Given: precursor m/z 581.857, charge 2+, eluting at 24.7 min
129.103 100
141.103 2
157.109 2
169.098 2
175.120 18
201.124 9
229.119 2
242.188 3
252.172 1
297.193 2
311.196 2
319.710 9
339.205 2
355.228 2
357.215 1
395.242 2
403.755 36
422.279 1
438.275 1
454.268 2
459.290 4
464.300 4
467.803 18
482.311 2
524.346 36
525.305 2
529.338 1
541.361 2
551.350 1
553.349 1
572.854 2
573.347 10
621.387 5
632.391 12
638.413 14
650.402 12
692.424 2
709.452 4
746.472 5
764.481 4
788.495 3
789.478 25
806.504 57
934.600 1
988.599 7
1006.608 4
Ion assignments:
mz,ion
175.120,y1 +R
541.361,y4 +PLR
638.413,y5 +P
319.710,y5++
709.452,y6 +A
355.228,y6++
806.504,y7 +P
403.755,y7++
934.600,y8 +K
467.803,y8++
524.346,y9++ +L
229.119,b2 +DL
357.215,b3 +K
454.268,b4 +P
525.305,b5 +A
988.599,b9
157.109,y1-H2O
621.387,y5-NH3
311.196,y5-NH3++
692.424,y6-NH3
789.478,y7-NH3
395.242,y7-NH3++
459.290,y8-NH3++
339.205,b3-H2O
201.124,a2
572.854,parent-H2O++
573.347,parent-NH3++
141.103,int(PA-CO)
169.098,int(PA)
242.188,int(LK)
297.193,int(KPA)
464.300,int(PPLR)
632.391,int(PAPPLR)
First choice: DLKPAPPLRR, probability 0.99
Mods: none
Monoisotopic mass: 1161.6982 Da
Bonds covered: 7 of 9
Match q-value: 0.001
Residues the ladder does not order: P7-R9

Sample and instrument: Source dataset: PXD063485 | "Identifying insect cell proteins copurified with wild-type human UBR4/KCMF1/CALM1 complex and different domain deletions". The specimen is from Trichoplusia ni. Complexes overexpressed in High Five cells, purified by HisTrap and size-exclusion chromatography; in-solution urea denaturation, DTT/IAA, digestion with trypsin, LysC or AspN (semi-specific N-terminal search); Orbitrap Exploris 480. Sample conditions: strain: High Five cells; material: purified recombinant human UBR4/KCMF1/CALM1 complex with copurified insect proteins; extract: HisTrap affinity and size-exclusion purification. The proteins were cleaved with trypsin. Spectra were acquired by HCD fragmentation; the instrument was Orbitrap Exploris 480.